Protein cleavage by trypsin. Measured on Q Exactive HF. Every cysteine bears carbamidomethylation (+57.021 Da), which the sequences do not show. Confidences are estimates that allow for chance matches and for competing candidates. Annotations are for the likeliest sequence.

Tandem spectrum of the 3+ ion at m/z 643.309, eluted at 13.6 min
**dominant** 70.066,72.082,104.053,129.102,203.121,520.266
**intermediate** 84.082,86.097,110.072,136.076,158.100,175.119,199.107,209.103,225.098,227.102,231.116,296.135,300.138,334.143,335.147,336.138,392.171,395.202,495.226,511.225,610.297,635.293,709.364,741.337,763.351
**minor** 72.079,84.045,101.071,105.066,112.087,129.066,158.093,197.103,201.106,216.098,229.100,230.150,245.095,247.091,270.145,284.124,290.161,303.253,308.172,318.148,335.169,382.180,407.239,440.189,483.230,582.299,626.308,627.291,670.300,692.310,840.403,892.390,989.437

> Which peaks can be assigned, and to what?
175.12 y1, 335.15 y2, 392.17 y3, 520.27 y4, 635.29 y5, 763.35 y7, 382.18 y7++, 892.39 y8, 495.23 y9++, 231.12 b2, 318.15 b3, 670.30 b6, 741.34 b7, 840.40 b8, 158.09 y1-NH3, 300.14 b3-H2O, 203.12 a2, 129.07 int. GA, 197.10 int. SH-CO, 199.11 int. PE-CO, 209.10 int. HA, 216.10 int. SQ, 225.10 int. SH, 227.10 int. PE, 284.12 int. PEG, 296.14 int. SHA, 308.17 int. HAV, 395.20 int. SHAV, 407.24 int. HAVV, 440.19 int. SQSH, 70.07 P immonium, 72.08 V immonium, 84.05 E-H2O immonium, 84.08 K-NH3 immonium, 101.07 Q immonium, 104.05 M immonium, 110.07 H immonium, 112.09 R-NH3 immonium

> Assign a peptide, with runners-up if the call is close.
MVSQSHAVVPEGADKGCR (prob. 0.99)

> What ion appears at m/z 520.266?
At m/z 520.266 the ion is y4, which denotes the last 4 residues (KGCR), charge 1+.